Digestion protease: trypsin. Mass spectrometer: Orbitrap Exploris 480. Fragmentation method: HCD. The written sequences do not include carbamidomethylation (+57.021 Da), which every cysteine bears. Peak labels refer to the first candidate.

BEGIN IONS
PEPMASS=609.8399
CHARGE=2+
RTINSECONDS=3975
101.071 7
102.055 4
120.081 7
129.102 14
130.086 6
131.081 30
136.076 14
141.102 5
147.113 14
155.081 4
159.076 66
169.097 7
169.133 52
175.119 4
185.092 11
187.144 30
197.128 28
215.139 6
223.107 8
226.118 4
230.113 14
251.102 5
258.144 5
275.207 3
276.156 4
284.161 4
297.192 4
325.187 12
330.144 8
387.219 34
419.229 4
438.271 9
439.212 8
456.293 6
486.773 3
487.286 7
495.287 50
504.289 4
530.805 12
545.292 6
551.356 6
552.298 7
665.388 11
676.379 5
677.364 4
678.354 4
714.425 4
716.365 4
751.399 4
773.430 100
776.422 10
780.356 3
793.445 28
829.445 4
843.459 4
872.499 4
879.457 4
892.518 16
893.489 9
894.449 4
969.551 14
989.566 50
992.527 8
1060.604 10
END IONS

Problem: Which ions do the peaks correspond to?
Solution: y1 at 147.113; y2 at 276.156; y4 at 552.298; y5 at 665.388; y6 at 793.445; y7 at 892.518; y8 at 989.566; y8++ at 495.287; y9 at 1060.604; y9++ at 530.805; b2 at 159.076; b3 at 230.113; y1-H2O at 129.102; y1-NH3 at 130.086; y2-H2O at 258.144; y6-NH3 at 776.422; y8-NH3++ at 486.773; a2 at 131.081; internal-AP-CO at 141.102; internal-AP at 169.097; internal-PV-CO at 169.133; internal-PV at 197.128; internal-PVQ at 325.187; internal-PVQL at 438.271; internal-PVQLL at 551.356; imm Q at 101.071; imm E at 102.055; imm Y at 136.076

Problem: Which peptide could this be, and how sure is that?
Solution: SAAPVQLLYEK (99%)
Probable second peptide in the scan: YSPVPGYPALR (2+), giving y1 at 175.119; b2 at 251.102; y4 at 456.293; y6 at 676.379; y7 at 773.430; y8 at 872.499; y9 at 969.551